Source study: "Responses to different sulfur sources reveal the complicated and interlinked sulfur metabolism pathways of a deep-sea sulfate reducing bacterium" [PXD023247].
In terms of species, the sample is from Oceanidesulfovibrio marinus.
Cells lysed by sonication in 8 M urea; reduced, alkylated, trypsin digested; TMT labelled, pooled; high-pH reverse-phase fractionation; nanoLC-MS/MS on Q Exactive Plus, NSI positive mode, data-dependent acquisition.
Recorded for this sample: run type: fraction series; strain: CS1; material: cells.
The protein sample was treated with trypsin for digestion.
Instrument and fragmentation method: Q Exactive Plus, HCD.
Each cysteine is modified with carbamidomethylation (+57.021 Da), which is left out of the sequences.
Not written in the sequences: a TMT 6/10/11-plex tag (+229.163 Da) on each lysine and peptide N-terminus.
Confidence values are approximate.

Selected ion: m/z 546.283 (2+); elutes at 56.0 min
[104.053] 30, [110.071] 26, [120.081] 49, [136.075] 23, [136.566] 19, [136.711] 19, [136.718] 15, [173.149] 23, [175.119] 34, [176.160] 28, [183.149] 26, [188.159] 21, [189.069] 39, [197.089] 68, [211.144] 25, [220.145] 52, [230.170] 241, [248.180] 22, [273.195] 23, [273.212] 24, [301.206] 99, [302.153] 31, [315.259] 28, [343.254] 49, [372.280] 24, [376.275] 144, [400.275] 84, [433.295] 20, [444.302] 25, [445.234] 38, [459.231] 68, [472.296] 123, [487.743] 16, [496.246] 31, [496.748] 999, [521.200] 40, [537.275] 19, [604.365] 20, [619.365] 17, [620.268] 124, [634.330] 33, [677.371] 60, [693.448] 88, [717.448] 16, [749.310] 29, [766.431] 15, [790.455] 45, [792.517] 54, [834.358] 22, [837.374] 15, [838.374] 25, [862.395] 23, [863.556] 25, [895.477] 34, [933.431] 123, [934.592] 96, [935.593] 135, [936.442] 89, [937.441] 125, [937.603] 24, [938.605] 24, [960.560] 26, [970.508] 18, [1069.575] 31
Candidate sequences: not identified